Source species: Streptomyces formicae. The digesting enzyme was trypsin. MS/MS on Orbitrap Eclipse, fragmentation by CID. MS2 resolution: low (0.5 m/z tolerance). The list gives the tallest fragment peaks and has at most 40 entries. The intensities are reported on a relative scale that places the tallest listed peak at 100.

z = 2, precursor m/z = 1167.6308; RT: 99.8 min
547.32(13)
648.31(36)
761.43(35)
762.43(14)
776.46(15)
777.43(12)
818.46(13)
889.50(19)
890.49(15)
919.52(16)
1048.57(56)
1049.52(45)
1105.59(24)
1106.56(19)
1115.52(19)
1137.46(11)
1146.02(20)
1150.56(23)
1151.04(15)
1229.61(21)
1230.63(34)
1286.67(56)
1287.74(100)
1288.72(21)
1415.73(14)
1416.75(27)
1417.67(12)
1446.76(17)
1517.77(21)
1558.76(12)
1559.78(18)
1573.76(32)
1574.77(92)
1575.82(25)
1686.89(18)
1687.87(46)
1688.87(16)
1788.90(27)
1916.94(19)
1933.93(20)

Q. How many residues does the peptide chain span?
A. Number of residues: 18.

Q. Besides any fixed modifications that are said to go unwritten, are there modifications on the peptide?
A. Yes. Present: a TMTpro tag on the N-terminus.

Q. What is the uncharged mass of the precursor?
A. 2333.247 Da = 2 × (m/z − 1.00728).

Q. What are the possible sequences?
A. (tmtpro)-NQTLGTEGPGWLQFVLNR
Probability correct: 0.99
Alternatives: none

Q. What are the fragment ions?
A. y11 = 1286.67 | b7 = 1048.57 | b7 isotope = 1049.52 | y5 or b3 = 648.31 | b4 = 761.43 | y14 = 1573.76 | b8 = 1105.59 | y10 = 1229.61 | b8 isotope = 1106.56 | y7 = 889.50 | y9-NH3 = 1115.52 | y15 or b13 = 1686.89 | b6 = 919.52 | y6 = 776.46 | y12 = 1415.73 | b4 isotope = 762.43 | b5 = 818.46 | b2 = 547.32 | b12 = 1558.76

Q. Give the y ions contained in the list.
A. y6, y7, y10, y11, y12 and y14.

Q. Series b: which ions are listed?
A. b2, b4, b5, b6, b7, b8 and b12.

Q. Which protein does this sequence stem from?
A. Penicillin amidase (KY5_3385c, A0A291QA90), residues 804 to 821.

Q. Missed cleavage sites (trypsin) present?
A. No missed sites.